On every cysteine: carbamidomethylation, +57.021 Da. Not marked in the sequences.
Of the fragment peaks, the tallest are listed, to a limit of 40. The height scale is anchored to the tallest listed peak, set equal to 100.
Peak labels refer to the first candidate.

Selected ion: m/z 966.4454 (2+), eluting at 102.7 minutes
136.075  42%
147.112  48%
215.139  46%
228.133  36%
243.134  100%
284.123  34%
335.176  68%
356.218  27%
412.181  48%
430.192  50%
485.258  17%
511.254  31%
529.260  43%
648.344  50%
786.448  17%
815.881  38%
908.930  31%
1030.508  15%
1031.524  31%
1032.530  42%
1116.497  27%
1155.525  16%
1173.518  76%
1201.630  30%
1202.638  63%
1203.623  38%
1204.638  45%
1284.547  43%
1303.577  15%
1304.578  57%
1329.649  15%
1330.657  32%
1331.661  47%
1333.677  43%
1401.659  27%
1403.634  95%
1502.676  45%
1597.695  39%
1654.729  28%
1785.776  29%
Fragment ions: [(147.112, "y1 +K"), (335.176, "y3 +GM"), (648.344, "y6 +LAE"), (1116.497, "y10"), (1173.518, "y11 +G"), (1403.634, "y13 +VM"), (1502.676, "y14 +V"), (815.881, "y16++ +GA"), (908.930, "y18++ +SV"), (430.192, "b5"), (529.260, "b6 +V"), (1284.547, "b13"), (1597.695, "b16 +LAE"), (1654.729, "b17 +G"), (1785.776, "b18 +M"), (284.123, "b3-H2O"), (412.181, "b5-H2O"), (511.254, "b6-H2O"), (228.133, "int VGA"), (136.075, "immonium Y")]
Plausible peptides: {"DSVGAVVMGPYADLAEGMK with a sodium ion in place of a proton (+21.982 Da); the site is not settled": 0.90}
Protein: ATP synthase subunit alpha (atpA, P0ABB2); Precursor neutral mass: 1930.876 Da

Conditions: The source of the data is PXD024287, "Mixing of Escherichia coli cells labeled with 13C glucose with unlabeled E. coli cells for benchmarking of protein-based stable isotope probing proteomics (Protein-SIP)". The sample originates from Escherichia coli. The sample: strain: K-12; material: cell pellet; medium: M9 minimal medium with glucose. Digest: trypsin. Spectra were acquired by HCD fragmentation; the instrument was Q Exactive Plus.